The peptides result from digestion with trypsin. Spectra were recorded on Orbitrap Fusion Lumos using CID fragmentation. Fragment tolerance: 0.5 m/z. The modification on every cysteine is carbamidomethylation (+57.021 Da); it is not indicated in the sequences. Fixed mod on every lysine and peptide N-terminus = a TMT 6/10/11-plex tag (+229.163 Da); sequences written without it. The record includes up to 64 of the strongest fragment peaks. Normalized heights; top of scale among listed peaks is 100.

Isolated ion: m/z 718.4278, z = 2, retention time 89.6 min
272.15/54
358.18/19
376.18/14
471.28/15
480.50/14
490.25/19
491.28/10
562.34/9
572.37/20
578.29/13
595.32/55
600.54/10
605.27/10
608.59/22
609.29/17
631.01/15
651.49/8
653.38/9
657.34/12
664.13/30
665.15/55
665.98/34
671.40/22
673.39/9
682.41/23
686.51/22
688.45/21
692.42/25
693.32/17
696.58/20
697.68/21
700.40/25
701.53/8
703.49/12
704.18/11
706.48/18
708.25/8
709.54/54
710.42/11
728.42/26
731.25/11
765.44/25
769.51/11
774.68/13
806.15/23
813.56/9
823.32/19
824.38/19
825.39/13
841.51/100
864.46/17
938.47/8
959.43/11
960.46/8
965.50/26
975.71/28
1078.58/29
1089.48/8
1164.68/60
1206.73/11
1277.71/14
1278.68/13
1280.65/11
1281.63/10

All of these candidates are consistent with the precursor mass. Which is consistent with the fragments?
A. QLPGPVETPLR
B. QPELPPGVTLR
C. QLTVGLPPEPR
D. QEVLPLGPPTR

Candidate C: QLTVGLPPEPR.

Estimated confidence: very strong
Peak annotations: 272.15 [y2], 358.18 [b1], 471.28 [b2], 572.37 [b3], 578.29 [y5-17], 595.32 [y5], 653.38 [b4-18], 671.40 [b4], 700.40 [a5], 708.25 [y6], 709.54 [precursor-18^2], 728.42 [b5], 765.44 [y7], 813.56 [a6], 841.51 [b6], 864.46 [y8], 938.47 [b7], 965.50 [y9], 1078.58 [y10], 1164.68 [b9]